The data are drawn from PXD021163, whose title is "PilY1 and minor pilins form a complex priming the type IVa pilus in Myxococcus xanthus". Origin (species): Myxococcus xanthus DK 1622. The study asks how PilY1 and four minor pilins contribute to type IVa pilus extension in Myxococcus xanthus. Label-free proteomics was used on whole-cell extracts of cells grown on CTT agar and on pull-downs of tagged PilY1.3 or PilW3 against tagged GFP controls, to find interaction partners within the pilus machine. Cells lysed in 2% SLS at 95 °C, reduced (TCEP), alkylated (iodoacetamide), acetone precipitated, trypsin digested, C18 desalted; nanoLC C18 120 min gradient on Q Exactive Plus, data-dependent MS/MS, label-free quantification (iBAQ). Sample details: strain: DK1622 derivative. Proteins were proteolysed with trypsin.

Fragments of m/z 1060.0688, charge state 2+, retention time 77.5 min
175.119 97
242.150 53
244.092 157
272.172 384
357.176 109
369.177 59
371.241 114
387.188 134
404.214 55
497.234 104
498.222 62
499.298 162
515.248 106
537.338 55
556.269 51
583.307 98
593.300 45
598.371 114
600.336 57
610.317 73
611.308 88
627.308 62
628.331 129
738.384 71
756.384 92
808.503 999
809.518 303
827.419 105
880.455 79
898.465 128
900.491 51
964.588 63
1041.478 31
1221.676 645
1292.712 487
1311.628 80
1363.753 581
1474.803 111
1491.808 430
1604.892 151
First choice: TGIDQLQAAC[Carbamidomethyl]PGVPIVQVPR
Reliability: 99%
Theoretical neutral mass: 2118.1256 Da
Share of listed intensity explained: 89%
Bonds covered: 13 of 19
Organism: Myxococcus xanthus
Precursor neutral mass: 2118.123 Da
Order not shown by the fragments: T1-D4, C10-P11, G12-V13, P14-I15
Peak annotations:
175.119 97 y1
242.150 53 QL internal
244.092 157 DQ internal
272.172 384 y2
357.176 109 IDQ internal
369.177 59 b4-H2O
371.241 114 y3
387.188 134 b4
404.214 55 unknown
497.234 104 b5-H2O
498.222 62 b5-NH3
499.298 162 y4
515.248 106 b5
537.338 55 PIVQV internal
556.269 51 unknown
583.307 98 unknown
593.300 45 unknown
598.371 114 y5
600.336 57 a6
610.317 73 b6-H2O
611.308 88 b6-NH3
627.308 62 unknown
628.331 129 b6
738.384 71 b7-H2O
756.384 92 b7
808.503 999 y7
809.518 303 unknown
827.419 105 b8
880.455 79 b9-H2O
898.465 128 b9
900.491 51 unknown
964.588 63 y9
1041.478 31 b10-NH3
1221.676 645 y11
1292.712 487 y12
1311.628 80 b13
1363.753 581 y13
1474.803 111 unknown
1491.808 430 y14
1604.892 151 y15